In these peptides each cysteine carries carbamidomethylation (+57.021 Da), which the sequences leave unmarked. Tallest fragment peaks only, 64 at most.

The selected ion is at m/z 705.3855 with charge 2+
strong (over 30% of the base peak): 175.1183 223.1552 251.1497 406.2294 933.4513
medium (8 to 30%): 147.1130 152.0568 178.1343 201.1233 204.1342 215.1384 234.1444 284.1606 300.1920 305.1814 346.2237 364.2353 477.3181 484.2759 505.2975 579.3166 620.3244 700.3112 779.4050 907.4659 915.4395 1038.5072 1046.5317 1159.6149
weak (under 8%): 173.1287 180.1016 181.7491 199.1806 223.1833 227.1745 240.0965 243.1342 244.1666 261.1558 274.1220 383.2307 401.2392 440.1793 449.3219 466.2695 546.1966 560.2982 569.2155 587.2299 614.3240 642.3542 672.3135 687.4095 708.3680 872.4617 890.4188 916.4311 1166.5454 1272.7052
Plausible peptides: {"HILLPTDGSELSK": "secure"}
Mass error: +0.2 ppm | Bonds covered: 7 of 12 | Protein match: Universal stress protein, UspA family (uspA3, Q1LNK6) | Measured neutral mass: 1408.756 Da
Assigned peaks: 147.11 y1, 173.13 LS-CO internal, 199.18 IL-CO internal, 201.12 LS internal, 223.16 a2, 227.17 IL internal, 234.14 y2, 251.15 b2, 346.22 b3-H2O, 364.24 b3, 449.32 a4, 477.32 b4, 587.23 PTDGSE internal, 620.32 y6, 915.44 y9-H2O, 916.43 y9-NH3, 933.45 y9, 1046.53 y10, 1159.61 y11, 1272.71 y12
Likely also present: IEQMQAEGVTFR (2+), giving 175.12 y1, 243.13 b2, 708.37 y6, 779.41 y7, 907.47 y8, 1038.51 y9

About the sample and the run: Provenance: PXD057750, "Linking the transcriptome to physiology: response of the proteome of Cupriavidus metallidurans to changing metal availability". Sample: Cupriavidus metallidurans CH34. Experimental condition: medium: Tris-buffered mineral salt medium with sodium gluconate. Proteins were subjected to digestion with trypsin. Note that the data were acquired on Orbitrap Exploris 480 with HCD fragmentation.